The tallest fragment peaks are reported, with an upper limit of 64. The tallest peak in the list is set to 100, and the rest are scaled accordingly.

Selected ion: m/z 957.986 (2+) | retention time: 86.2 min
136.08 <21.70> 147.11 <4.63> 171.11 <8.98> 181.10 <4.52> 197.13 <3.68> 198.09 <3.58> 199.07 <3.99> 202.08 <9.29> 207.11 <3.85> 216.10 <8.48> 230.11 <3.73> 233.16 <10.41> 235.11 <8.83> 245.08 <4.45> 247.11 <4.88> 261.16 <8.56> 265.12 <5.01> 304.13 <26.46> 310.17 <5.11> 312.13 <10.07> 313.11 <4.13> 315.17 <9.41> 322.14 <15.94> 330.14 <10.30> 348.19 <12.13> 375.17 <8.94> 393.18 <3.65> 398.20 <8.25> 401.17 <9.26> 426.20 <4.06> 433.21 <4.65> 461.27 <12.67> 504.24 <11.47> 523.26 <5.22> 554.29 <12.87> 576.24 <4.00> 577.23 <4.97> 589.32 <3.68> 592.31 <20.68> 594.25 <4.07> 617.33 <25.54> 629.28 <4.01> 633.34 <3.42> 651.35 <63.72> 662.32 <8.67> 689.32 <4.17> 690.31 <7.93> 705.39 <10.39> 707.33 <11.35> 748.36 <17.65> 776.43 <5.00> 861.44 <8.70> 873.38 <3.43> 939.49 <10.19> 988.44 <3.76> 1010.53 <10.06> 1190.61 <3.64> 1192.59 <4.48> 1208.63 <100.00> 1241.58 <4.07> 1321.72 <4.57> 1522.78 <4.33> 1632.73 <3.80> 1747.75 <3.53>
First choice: YTQSNIPTAYALMLSNK, 99%
Calculated mass: 1913.9557 Da; Matched intensity: 60%; Cleavages seen: 13 of 16; Source protein: Glucosyltransferase-S (gtfD, P49331); Position in protein: 631-647; Taxon: Streptococcus mutans; Measured neutral mass: 1913.957 Da
Labelled peaks:
147.11	y1 +K
261.16	y2 +N
348.19	y3 +S
461.27	y4 +L
592.31	y5 +M
705.39	y6 +L
776.43	y7 +A
939.49	y8 +Y
1010.53	y9 +A
1208.63	y11 +PT
1321.72	y12 +I
1522.78	y14 +SN
265.12	b2 +YT
393.18	b3 +Q
594.25	b5 +SN
707.33	b6 +I
1190.61	y11-H2O
247.11	b2-H2O
375.17	b3-H2O
576.24	b5-H2O
577.23	b5-NH3
689.32	b6-H2O
690.31	b6-NH3
198.09	QS-H2O internal
202.08	SN internal
207.11	AY-CO internal
216.10	QS internal
230.11	TQ internal
235.11	AY internal
312.13	QSN-H2O internal
315.17	SNI internal
330.14	QSN internal
433.21	PTAY internal
504.24	PTAYA internal
617.33	PTAYAL internal
136.08	imm(Y)

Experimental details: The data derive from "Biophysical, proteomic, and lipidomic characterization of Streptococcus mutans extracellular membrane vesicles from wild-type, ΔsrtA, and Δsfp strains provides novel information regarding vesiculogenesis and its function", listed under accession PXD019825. The sample originates from Streptococcus mutans serotype C. Conditions of this sample: material: cytoplasmic membrane; medium: Terleckyj defined medium; genotype: srtA deletion. The digesting enzyme was trypsin. Mass spectrometer used: Q Exactive HF.